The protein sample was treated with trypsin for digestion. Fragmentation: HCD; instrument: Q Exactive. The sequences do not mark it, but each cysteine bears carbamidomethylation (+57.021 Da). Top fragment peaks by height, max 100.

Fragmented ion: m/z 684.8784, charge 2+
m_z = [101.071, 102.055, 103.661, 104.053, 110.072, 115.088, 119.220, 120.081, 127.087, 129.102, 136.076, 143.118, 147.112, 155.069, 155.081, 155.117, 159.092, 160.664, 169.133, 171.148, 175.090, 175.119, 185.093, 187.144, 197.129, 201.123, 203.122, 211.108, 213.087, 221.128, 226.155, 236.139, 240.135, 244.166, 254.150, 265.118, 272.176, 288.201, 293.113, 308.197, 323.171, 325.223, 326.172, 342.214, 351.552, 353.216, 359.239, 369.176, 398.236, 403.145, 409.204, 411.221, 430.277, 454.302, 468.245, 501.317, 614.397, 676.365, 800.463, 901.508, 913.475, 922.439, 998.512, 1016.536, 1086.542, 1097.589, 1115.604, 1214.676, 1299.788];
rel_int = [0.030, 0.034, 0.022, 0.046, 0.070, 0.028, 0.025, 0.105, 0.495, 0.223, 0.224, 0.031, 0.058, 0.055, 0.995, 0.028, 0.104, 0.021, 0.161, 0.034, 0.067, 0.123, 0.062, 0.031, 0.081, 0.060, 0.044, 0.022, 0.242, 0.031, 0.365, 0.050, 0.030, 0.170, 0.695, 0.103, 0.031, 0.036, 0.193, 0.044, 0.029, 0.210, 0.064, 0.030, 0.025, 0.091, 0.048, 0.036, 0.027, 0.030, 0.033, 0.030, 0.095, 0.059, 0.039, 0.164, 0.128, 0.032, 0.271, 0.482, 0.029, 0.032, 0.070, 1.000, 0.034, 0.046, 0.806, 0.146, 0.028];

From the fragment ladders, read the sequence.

With a charge of 2+, the precursor at m/z 684.8784 amounts to 1367.742 Da as a neutral molecule.

From the C-terminus, the y series, with water plus one proton (19.018) as its origin:
y1 175.119: +156.101 = R
y2 288.201: +113.082 = L/I
y3 359.239: +71.038 = A
y4 430.277: +71.038 = A
y5 501.317: +71.040 = A
y6 614.397: +113.080 = L/I
y? 800.463: +186.066 = a gap that could be W, or A + D, or E + G
y? 901.508: +101.045 = T
y? 1016.536: +115.028 = D
y? 1115.604: +99.068 = V
y? 1214.676: +99.072 = V
Last y ion to whole peptide (MH+): 154.07 = a gap that could be G + P

b fragments, read from the N-terminus, starting with one proton (1.007):
b2 155.081: +154.074 = a gap that could be G + P
b3 254.150: +99.069 = V
b4 353.216: +99.066 = V
b5 468.245: +115.029 = D

Result: [154.074]VVDT[186.066]LAAALR, incomplete where a mass is shown. Mass does not tell L from I, so L stands for either.

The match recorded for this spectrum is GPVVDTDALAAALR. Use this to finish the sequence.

154.074 = GP (calculated 154.074)
186.066 = DA (calculated 186.064)
The whole peptide comes to 1367.741 Da, against 1367.742 measured.

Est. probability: 99%
Interpreted peaks:
* 1016.536 = y10
* 155.081 = b2
* 1115.604 = y11
* 254.150 = b3
* 127.087 = a2
* 901.508 = y9
* 226.155 = a3
* 800.463 = y8
* 325.223 = a4
* 501.317 = y5
* 169.133 = internal PV-CO
* 1214.676 = y12
* 614.397 = y6
* 175.119 = y1
* 430.277 = y4
* 353.216 = b4
* 197.129 = internal PV
* 236.139 = b3-H2O
* 359.239 = y3
* 1097.589 = y11-H2O
* 468.245 = b5
* 288.201 = y2
* 676.365 = precursor-NH3 2+
* 342.214 = y3-NH3
* 411.221 = internal PVVD
* 403.145 = internal DTDA